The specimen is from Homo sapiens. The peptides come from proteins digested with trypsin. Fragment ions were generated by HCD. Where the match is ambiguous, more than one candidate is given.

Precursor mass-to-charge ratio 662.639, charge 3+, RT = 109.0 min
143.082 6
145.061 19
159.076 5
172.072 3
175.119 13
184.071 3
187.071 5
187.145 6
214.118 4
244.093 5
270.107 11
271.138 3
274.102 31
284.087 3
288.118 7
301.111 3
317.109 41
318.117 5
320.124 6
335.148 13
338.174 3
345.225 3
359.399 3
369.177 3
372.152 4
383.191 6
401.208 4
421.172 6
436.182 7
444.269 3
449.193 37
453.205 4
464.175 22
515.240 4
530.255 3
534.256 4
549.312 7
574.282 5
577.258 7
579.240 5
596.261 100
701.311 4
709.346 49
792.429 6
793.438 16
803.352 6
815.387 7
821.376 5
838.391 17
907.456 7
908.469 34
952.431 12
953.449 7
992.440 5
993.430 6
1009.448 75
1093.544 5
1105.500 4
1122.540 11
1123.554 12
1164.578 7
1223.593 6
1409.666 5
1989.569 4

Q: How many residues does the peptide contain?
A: It contains 17 residues.

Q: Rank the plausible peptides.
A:
1. [Carbamyl]-TGDFLGETIGNELFNC[Carbamidomethyl]R (confidence 0.99)

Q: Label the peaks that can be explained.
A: y4 596.261; y8 1009.448; y5 709.346; b3 317.109; y3 449.193; b4 464.175; b1 145.061; y6 838.391; y1 175.119; y2 335.148; y7 952.431; int(GET-H2O) 270.107; y9 1122.540; b5 577.258; int(GET) 288.118; a4 436.182; int(GDF) 320.124; y10 1223.593; y8-NH3 992.440; y2-NH3 318.117; int(GE) 187.071; int(NE) 244.093; y6-NH3 821.376; int(GE-CO) 159.076; y4-NH3 579.240; y12 1409.666; y9-NH3 1105.500; int(GN) 172.072; b2-H2O 184.071

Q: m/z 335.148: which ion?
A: The identity of the m/z 335.148 peak is y2: the last 2 residues (CR), charge 1+.